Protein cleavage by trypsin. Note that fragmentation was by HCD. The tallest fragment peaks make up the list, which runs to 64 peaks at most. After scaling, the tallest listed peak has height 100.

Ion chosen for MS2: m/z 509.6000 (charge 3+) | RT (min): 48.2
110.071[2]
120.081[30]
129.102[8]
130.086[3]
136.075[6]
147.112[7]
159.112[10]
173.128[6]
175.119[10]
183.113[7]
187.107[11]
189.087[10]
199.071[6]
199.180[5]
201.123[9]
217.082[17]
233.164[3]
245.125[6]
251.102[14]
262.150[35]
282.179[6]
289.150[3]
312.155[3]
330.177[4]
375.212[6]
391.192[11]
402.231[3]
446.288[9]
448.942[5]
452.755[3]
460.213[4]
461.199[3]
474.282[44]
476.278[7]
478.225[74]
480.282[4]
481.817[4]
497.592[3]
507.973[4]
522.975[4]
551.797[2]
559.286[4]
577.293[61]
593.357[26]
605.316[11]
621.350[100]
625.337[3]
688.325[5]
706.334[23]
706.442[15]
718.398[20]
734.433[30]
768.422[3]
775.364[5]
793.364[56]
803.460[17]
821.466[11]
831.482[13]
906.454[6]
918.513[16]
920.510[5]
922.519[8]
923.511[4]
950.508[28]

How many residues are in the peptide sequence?
The peptide has 13 residues.

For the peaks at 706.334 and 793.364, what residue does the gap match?
Observed 87.030, residue mass 87.032, matched to serine (S).

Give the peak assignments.
621.350: b5; 478.225: y4; 577.293: y5; 793.364: y7; 474.282: b4; 262.150: y2; 734.433: b6; 120.081: imm F; 950.508: b8; 593.357: a5; 706.334: y6; 803.460: b7-H2O; 217.082: int. SE; 706.442: a6; 391.192: y3; 821.466: b7; 189.087: int. SE-CO; 175.119: y1; 201.123: int. LS; 446.288: a4; 922.519: a8; 183.113: int. LS-H2O; 199.071: int. SE-H2O; 375.212: b3; 906.454: y8; 173.128: int. LS-CO; 245.125: y2-NH3; 775.364: y7-H2O; 688.325: y6-H2O; 559.286: y5-H2O; 460.213: y4-H2O; 461.199: y4-NH3; 289.150: y5 2+; 402.231: b7-H2O 2+

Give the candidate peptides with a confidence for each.
RFAVFLSEVSESR (confident, 99%)
Probable second peptide in the scan: VSILESLEK, 2+, precursor 509.29. Ions: 147.112: y1; 187.107: b2; 605.316: y5; 718.398: y6; 831.482: y7; 918.513: y8